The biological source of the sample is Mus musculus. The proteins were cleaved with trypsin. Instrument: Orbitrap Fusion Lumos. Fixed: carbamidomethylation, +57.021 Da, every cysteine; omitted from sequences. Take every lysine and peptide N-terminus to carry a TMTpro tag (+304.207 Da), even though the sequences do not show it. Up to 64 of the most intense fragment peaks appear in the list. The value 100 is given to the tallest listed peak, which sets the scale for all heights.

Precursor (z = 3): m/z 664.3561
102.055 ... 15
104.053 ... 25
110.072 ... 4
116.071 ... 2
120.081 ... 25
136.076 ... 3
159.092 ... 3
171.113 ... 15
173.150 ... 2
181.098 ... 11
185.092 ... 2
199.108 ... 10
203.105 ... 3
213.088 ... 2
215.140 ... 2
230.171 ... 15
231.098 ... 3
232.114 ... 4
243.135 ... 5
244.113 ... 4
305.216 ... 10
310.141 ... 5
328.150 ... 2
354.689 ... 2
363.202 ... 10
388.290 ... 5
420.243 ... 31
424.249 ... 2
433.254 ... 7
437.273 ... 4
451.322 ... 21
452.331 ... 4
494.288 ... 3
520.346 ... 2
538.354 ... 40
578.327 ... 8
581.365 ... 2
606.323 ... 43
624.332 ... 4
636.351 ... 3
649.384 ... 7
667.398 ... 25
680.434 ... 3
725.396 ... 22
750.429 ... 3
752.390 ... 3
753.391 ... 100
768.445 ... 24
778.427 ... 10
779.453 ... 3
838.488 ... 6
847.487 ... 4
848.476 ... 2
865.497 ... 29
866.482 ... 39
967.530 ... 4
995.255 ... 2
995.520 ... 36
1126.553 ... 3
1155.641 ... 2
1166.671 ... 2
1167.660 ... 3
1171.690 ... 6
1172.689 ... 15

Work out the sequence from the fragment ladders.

For precursor m/z 664.3561 and charge 3+: neutral mass 1990.046 Da.

The y ladder begins at 19.018 (water plus a proton) and is read from the C-terminus:
y1 451.322: +432.304 = K(+304.21)
y2 538.354: +87.032 = S
y3 667.398: +129.044 = E
y4 768.445: +101.047 = T
y5 865.497: +97.052 = P
Whole peptide (MH+) minus the last y ion: 1125.56 = a gap, not read here

b ions: N-terminus first, starting mass one proton (1.007):
b1 420.243: +419.236 = D with the terminal +304.21
b2 606.323: +186.080 = W
b3 753.391: +147.068 = F
b4 866.482: +113.091 = L/I
b5 995.520: +129.038 = E
b6 1126.553: +131.033 = M

The peptide that matches is DWFIEMPTESK, with a calculated mass of 1990.037 Da. Caveat: nothing in these steps tells L from I.

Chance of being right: 99%
Peak assignments: 753.391 (b3) | 606.323 (b2) | 538.354 (y2) | 866.482 (b4) | 995.520 (b5) | 420.243 (b1) | 865.497 (y5) | 667.398 (y3) | 120.081 (immonium F) | 104.053 (immonium M) | 768.445 (y4) | 725.396 (a3) | 451.322 (y1) | 102.055 (immonium E) | 171.113 (int PT-28) | 181.098 (int PT-18) | 305.216 (tag ion) | 199.108 (int PT) | 578.327 (a2) | 649.384 (y3-18) | 433.254 (y5^2+) | 838.488 (a4) | 310.141 (int PTE-18) | 243.135 (int IE) | 967.530 (a5) | 847.487 (y5-18) | 203.105 (int TE-28) | 231.098 (int TE) | 750.429 (y4-18) | 1126.553 (b6) | 159.092 (immonium W) | 328.150 (int PTE) | 213.088 (int TE-18) | 215.140 (int IE-28) | 520.346 (y2-18) | 424.249 (y5-18^2+)